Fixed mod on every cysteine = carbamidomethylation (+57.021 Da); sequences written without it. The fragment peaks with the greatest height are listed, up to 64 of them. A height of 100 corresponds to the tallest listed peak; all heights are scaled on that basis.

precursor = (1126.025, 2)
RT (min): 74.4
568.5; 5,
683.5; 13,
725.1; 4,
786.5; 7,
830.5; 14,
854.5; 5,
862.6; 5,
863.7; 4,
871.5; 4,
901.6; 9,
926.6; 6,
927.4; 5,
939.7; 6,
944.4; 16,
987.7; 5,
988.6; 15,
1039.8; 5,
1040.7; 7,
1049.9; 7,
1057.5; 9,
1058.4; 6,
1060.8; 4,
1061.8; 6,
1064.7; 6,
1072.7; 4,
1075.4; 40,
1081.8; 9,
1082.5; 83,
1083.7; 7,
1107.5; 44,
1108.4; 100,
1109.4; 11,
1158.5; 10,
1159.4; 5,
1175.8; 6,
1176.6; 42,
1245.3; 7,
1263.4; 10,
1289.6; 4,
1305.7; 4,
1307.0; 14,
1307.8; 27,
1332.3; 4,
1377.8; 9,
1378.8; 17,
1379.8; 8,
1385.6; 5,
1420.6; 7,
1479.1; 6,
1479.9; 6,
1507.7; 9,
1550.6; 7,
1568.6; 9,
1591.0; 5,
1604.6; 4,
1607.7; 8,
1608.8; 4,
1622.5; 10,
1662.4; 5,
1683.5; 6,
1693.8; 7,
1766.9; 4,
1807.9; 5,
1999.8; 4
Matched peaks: y5 = 568.5, y6 = 683.5, y7 = 830.5, y8 = 901.6, b9-H2O = 926.6, b9 = 944.4, y9 = 988.6, b10-H2O or y10-H2O = 1057.5, y10 or b10 = 1075.4, b11-H2O or y11-H2O = 1158.5, y11 = 1176.6, b12 = 1263.4, y12-H2O = 1289.6, y12 = 1307.8, y13 = 1420.6, y14 = 1507.7, b15-H2O = 1550.6, b15 = 1568.6, y15 = 1622.5, b16 = 1683.5, y16 = 1693.8, b17-H2O = 1766.9, b19 = 1999.8
Possible peptides:
* DLNSQADSLMTSSAFDTSQVK(+6) - very strong
Mods: a heavy SILAC label on K21 | Elemental formula: C86[13C]6H149N25O38S | Explained intensity: 38% | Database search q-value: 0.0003 | Protein: Spectrin alpha chain, non-erythrocytic 1 (Sptan1, P16546) | Neutral mass: 2250.035 Da

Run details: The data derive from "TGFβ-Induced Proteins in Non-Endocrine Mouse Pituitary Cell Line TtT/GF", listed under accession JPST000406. Species of origin: Mus musculus. Recorded for this sample: strain: TtT/GF; material: cultured cells; silac mix: vehicle (light) and SB431542 TGFβ receptor I inhibitor (heavy); fraction: fraction 1. Protein cleavage by trypsin. Note that the instrument was LTQ Orbitrap. Fragments were measured at unit resolution, so match them within 0.5 m/z.